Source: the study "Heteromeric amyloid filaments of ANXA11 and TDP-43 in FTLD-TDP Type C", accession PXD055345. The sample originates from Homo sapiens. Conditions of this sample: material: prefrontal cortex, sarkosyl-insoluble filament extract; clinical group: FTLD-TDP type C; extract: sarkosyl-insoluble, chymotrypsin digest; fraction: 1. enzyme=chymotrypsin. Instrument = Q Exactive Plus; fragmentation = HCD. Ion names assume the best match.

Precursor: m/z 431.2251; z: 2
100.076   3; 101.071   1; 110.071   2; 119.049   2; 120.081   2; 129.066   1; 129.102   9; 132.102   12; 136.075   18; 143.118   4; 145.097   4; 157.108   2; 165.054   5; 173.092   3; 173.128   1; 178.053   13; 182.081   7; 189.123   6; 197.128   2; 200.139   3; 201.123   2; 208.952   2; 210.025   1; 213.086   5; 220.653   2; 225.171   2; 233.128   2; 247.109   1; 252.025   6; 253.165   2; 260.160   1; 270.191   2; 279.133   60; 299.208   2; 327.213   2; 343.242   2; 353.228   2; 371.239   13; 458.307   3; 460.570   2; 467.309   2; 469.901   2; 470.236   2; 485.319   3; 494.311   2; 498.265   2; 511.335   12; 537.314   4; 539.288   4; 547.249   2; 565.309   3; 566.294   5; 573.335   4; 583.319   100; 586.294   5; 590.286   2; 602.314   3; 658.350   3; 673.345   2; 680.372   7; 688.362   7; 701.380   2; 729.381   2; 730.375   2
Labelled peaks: 182.081 [y1], 279.133 [y2], 270.191 [b2], 371.239 [b3], 583.319 [b5], 680.372 [b6], 253.165 [b2-17], 353.228 [b3-18], 565.309 [b5-18], 566.294 [b5-17], 343.242 [a3], 213.086 [int. PD], 136.075 [imm(Y)]
Proposed sequence: RLTPDPY (98%)
PTMs: none; Bonds covered: 4 of 6; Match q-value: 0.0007; Protein match: Protein SON (SON, P18583); Precursor neutral mass: 860.436 Da; Residues the ladder does not order: R1-L2, P4-D5